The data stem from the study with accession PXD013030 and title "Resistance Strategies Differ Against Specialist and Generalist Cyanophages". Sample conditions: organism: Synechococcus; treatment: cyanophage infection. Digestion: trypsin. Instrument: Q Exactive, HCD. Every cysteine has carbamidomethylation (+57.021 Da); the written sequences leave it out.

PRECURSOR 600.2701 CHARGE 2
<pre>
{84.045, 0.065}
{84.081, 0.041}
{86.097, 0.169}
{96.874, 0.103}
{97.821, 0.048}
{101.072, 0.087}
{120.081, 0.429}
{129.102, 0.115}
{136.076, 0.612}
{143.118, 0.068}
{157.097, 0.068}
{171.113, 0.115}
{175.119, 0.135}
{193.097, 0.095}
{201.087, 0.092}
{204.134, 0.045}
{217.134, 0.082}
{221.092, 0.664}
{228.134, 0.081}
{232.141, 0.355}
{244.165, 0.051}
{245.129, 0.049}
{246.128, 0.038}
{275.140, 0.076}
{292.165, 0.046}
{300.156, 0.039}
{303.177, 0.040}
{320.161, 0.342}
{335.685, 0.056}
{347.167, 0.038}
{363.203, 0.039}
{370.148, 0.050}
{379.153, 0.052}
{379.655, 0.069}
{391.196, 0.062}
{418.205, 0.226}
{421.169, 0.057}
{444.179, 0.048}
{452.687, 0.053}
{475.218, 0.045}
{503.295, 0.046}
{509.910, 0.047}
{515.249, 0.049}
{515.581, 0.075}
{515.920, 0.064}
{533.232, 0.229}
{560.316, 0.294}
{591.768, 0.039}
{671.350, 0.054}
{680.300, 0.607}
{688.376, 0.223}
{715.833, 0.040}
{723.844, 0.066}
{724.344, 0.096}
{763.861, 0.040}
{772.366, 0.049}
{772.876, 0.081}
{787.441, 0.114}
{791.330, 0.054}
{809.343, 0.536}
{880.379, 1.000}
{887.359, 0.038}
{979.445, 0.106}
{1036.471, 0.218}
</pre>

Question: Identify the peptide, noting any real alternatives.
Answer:
1. YGVAEFDADGR: 0.99

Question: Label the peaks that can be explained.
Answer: 84.045 [imm(E-18)], 120.081 [imm(F)], 129.102 [internal GV-28], 136.076 [imm(Y)], 143.118 [internal VA-28], 157.097 [internal GV], 171.113 [internal VA], 175.119 [y1], 193.097 [a2], 201.087 [internal AE], 221.092 [b2], 228.134 [internal GVA], 232.141 [y2], 292.165 [a3], 300.156 [internal VAE], 320.161 [b3], 347.167 [y3], 363.203 [a4], 391.196 [b4], 418.205 [y4], 533.232 [y5], 680.300 [y6], 791.330 [y7-18], 809.343 [y7], 880.379 [y8], 979.445 [y9], 1036.471 [y10]

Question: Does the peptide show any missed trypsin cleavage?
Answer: Missed sites: 0.

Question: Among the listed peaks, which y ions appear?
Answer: y1, y2, y3, y4, y5, y6, y7, y8, y9 and y10.

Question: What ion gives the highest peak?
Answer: The peak at m/z 880.379 belongs to y8, i.e. the last 8 residues (AEFDADGR), charge 1+.